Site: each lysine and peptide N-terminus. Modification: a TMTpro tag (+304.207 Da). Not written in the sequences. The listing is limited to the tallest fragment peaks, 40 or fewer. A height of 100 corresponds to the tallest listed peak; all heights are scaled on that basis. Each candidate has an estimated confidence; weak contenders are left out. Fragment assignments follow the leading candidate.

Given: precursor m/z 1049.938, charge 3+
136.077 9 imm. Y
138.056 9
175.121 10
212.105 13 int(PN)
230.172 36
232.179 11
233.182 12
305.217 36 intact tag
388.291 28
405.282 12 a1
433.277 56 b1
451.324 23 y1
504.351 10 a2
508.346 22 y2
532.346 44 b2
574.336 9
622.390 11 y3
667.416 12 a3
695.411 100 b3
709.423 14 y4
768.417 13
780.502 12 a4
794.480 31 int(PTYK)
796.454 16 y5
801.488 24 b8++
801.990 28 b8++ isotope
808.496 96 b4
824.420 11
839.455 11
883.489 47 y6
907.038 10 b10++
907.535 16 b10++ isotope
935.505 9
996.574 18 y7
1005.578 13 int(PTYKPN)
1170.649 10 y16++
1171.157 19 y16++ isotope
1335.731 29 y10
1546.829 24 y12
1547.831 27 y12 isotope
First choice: QVYIPTYKPNPNQISSSNGK
Certainty: 99%
Elemental formula: C123[13C]21H230N30[15N]6O41
Cleavages seen: 13 of 19
Species: Mus musculus
Neutral mass: 3146.792 Da
Order not shown by the fragments: P5-K8, P9-N10, P11-Q13

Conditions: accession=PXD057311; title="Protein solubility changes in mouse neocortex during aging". The sample under study is from Mus musculus. Conditions of this sample: run type: fraction series; material: neocortex; fraction: basic pH fraction 30. Cleaved with trypsin. The instrument was Orbitrap Exploris 480, and the fragmentation method was HCD.